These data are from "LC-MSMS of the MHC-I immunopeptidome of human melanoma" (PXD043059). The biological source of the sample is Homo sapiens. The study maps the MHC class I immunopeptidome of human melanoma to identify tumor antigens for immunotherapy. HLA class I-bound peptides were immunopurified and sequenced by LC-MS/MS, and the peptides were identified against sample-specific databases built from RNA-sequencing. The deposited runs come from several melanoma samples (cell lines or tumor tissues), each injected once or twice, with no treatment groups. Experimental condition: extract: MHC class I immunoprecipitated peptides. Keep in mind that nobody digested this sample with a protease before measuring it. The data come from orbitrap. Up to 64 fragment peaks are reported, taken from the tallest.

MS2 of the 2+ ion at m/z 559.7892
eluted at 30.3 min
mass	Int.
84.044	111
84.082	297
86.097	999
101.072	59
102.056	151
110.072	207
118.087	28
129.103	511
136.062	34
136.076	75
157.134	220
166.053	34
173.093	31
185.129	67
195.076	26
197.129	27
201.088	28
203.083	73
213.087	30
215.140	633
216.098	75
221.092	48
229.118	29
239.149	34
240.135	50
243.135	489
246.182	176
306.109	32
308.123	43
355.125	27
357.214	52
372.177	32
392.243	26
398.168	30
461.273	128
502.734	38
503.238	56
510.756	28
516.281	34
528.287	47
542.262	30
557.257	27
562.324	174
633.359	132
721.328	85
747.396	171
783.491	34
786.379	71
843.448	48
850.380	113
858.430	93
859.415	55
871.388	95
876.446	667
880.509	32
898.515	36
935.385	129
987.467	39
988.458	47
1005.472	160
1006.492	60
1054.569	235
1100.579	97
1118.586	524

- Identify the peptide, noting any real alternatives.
  LEENATSQKV
Reliability: 0.99

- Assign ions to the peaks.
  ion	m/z
immonium E-H2O	84.044
immonium K-NH3	84.082
immonium L/I	86.097
immonium Q	101.072
immonium E	102.056
y1	118.087
int. AT	173.093
a2	215.140
int. SQ	216.098
b2	243.135
y2	246.182
y3-NH3	357.214
b3	372.177
y4	461.273
b5	557.257
y5	562.324
y6	633.359
y7	747.396
y8-H2O	858.430
y8-NH3	859.415
y8	876.446
y9-H2O	987.467
y9-NH3	988.458

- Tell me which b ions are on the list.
  b2, b3 and b5.

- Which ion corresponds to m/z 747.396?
  Ion y7 is the peak at m/z 747.396: the last 7 residues (NATSQKV), charge 1+.

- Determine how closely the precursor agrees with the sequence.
  The computed m/z is 559.7880; the error is therefore +2.1 ppm.